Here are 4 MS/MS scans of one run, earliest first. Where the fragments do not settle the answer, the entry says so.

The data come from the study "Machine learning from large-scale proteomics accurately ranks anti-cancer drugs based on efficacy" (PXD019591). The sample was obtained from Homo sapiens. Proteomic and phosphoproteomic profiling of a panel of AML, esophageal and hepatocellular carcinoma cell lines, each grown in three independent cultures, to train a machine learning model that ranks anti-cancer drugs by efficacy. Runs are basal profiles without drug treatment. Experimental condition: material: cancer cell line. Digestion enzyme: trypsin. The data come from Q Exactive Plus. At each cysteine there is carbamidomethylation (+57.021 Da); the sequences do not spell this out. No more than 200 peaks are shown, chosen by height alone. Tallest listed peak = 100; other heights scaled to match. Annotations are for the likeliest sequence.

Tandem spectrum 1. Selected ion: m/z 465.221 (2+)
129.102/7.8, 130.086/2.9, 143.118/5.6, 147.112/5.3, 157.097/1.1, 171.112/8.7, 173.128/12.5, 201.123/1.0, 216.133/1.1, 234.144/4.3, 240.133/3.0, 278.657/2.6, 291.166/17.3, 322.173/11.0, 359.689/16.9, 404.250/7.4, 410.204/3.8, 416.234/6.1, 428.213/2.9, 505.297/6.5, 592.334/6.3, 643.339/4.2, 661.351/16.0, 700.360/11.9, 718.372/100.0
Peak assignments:
147.112  y1
234.144  y2
291.166  y3
404.250  y4
505.297  y5
592.334  y6
171.112  b2
129.102  y1-18
130.086  y1-17
216.133  y2-18
661.351  y7-98
718.372  y8-98
359.689  y8-98^2+
240.133  b3-98
428.213  b5-98
143.118  a2
416.234  p-98^2+
Proposed peptide: LGS(ph)STLGSK, very strong, 98%
Stretches of unproven order: L1-G2

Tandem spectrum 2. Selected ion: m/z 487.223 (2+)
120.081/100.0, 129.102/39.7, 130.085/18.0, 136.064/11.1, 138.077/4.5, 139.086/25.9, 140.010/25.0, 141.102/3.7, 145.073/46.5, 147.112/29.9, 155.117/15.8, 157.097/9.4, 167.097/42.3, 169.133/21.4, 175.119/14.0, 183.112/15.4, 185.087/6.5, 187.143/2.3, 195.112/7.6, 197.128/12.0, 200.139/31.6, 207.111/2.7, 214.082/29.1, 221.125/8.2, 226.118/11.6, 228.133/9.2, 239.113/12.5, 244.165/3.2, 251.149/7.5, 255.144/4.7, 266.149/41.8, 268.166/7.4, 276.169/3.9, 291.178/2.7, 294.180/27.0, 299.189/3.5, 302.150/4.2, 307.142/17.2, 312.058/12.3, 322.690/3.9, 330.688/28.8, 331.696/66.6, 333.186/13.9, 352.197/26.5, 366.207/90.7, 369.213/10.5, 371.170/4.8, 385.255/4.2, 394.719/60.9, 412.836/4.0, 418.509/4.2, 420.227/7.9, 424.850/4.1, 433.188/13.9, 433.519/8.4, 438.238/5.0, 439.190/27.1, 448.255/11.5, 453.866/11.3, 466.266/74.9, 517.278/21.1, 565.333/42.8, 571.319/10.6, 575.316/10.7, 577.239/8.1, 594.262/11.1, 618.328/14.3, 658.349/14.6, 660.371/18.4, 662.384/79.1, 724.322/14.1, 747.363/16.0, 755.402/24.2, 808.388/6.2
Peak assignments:
147.112  y1
294.180  y2
466.266  y4
565.333  y5
662.384  y6
331.696  y6^2+
312.058  b3
129.102  y1-18
130.085  y1-17
276.169  y2-18
448.255  y4-18
322.690  y6-18^2+
366.207  y7-98^2+
394.719  y8-98^2+
214.082  b3-98
438.238  p-98^2+
169.133  int PV-28
197.128  int PV
268.166  int PVA
369.213  int PVAT
120.081  imm(F)
Proposed peptide: SGS(ph)PVATFK, very strong, 99%
Stretches of unproven order: S1-S3, A6-T7

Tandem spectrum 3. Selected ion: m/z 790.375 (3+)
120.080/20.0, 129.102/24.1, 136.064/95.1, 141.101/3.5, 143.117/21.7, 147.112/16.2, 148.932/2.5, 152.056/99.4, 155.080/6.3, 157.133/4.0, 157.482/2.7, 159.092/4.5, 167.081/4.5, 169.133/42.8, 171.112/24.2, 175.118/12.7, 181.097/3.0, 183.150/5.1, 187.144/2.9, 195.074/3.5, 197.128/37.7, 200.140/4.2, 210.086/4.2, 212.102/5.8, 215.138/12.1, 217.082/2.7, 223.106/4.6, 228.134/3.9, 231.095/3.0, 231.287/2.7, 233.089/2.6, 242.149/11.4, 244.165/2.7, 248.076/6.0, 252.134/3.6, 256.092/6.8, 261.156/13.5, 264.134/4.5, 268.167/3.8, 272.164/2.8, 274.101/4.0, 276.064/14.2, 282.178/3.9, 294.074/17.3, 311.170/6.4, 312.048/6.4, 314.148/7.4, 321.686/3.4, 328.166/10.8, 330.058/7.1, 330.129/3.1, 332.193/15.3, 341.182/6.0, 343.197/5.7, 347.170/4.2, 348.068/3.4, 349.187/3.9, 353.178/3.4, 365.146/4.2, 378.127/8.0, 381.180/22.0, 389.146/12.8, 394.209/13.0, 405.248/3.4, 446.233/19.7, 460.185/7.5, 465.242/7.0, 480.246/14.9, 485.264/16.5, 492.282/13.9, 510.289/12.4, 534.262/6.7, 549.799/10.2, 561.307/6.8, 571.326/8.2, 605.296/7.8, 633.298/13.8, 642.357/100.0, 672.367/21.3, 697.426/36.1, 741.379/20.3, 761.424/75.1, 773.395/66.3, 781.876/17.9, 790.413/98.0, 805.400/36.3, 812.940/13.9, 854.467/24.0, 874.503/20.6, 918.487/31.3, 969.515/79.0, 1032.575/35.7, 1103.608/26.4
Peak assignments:
147.112  y1
261.156  y3
332.193  y4
446.233  y5
642.357  y7
321.686  y7^2+
773.395  y8
969.515  y10
485.264  y10^2+
274.101  b3
129.102  y1-18
256.092  b3-18
311.170  int PVN
328.166  int PVM
510.289  int PPTLT
Proposed peptide: EGSYSSLS(ph)PPTLTPVMPVNAGGK, very weak, 30%; EGSYSS(ph)LSPPTLTPVMPVNAGGK, very weak, 15%; EGSYS(ph)SLSPPTLTPVMPVNAGGK, very weak, 15%; EGSY(ph)SSLSPPTLTPVMPVNAGGK, very weak, 15%
The fragments leave the site open.

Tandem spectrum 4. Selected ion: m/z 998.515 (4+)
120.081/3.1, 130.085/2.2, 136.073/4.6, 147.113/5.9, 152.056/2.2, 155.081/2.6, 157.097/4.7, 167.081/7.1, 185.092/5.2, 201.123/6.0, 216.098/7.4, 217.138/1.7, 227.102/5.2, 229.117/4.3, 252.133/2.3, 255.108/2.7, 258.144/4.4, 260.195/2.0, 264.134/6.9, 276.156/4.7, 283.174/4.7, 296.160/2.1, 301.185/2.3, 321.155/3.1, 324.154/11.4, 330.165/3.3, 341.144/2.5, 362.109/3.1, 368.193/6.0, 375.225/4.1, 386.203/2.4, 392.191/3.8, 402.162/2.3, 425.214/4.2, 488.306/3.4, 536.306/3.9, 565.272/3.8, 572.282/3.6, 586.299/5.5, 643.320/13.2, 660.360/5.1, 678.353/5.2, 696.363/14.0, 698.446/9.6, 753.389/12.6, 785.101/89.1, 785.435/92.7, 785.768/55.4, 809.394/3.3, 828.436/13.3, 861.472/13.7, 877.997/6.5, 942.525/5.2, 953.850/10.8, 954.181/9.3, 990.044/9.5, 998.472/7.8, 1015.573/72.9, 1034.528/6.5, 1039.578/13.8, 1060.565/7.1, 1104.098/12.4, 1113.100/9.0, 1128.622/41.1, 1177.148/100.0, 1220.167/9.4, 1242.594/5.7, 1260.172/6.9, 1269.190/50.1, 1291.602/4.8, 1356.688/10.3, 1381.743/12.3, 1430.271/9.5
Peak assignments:
147.113  y1
276.156  y2
375.225  y3
488.306  y4
698.446  y6
1015.573  y18^2+
1128.622  y20^2+
1177.148  y21^2+
785.101  y21^3+
1269.190  y23^2+
1381.743  y26^2+
1430.271  y27^2+
953.850  y27^3+
216.098  b3
386.203  b5
130.085  y1-17
258.144  y2-18
368.193  b5-18
425.214  b6-18
696.363  b9-98
753.389  b10-98
1034.528  b13-98
1356.688  b17-98
155.081  int GP
157.097  int PS-28
167.081  int PS-18
185.092  int PS
201.123  int VE-28
227.102  int PE
229.117  int VE
252.133  int GPP
324.154  int PPE
341.144  int EPGG
120.081  imm(F)
785.435  y21^3+ M+1
785.768  y21^3+ M+2
954.181  y27^3+ M+1
Proposed peptide: GGTLGGGT(ph)LGPPSPPGAPSPPEPGGEIELVFRPHPLLVEK, weak, 45%; GGTLGGGTLGPPS(ph)PPGAPSPPEPGGEIELVFRPHPLLVEK, weak, 45%
The fragments leave the site open.